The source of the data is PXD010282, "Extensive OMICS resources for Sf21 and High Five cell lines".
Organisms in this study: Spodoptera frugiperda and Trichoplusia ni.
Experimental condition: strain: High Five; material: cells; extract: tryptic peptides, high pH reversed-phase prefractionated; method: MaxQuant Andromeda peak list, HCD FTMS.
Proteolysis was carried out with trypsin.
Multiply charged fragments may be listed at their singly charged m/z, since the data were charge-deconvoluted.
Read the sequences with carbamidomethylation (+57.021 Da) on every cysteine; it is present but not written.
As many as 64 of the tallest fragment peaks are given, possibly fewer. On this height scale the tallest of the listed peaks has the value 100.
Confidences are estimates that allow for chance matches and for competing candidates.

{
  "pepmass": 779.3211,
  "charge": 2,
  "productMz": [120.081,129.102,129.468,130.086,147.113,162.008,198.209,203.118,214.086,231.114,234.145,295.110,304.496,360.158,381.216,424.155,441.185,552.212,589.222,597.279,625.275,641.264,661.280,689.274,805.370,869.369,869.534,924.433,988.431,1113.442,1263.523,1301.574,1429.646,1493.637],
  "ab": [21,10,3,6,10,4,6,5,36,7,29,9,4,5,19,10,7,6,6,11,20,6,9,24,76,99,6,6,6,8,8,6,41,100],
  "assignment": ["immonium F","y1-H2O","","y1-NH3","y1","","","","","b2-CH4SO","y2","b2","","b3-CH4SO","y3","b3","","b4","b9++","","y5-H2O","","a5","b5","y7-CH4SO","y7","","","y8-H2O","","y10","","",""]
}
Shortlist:
- FM[Oxidation]EQHPEM[Oxidation]DFSK - 99%
Modifications: oxidation on M2 and oxidation on M8 | Calculated monoisotopic mass: 1556.6276 Da | Matched intensity: 61% | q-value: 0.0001